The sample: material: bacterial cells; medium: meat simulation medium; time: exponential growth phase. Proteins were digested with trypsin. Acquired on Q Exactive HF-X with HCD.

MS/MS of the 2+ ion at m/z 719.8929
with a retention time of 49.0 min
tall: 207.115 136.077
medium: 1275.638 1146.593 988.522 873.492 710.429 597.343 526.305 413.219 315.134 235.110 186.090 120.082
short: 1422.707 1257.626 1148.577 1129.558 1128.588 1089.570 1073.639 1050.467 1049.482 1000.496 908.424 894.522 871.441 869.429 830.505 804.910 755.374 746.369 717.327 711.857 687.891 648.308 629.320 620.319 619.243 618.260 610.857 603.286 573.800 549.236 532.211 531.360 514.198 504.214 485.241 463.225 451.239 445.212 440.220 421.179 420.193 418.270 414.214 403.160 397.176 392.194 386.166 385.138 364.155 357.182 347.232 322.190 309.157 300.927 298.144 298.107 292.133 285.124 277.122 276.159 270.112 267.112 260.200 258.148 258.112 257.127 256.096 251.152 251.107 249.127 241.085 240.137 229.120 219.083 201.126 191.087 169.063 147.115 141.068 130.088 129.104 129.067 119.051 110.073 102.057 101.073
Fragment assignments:
immonium F 120.082
b12-NH3 1275.638
prec-CH4SO++ 687.891
y1 147.115
y1-H2O 129.104
b2 219.083
y1-NH3 130.088
y3 347.232
a2 191.087
y11++ 610.857
y2 260.200
y8 830.505
y4 418.270
b8 908.424
y5 531.360
y10 1073.639
Top hit: M[Oxidation]AFDKDAIIASLK (confidence 0.90)
Mods: oxidation on M1; Calculated monoisotopic mass: 1437.7538 Da; Mass error: +12.2 ppm; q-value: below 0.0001; Precursor neutral mass: 1437.771 Da
Another precursor seems to contribute: YAGQEVSFEGTDYLALHEK (3+, m/z 719.69): b2 235.110, y2 276.159, b3 292.133, y3 413.219, b4 420.193, y4 526.305, b5 549.236, y5 597.343, b6 648.308, y6 710.429, y7 873.492, y8 988.522, y9 1089.570, y10 1146.593, y12 1422.707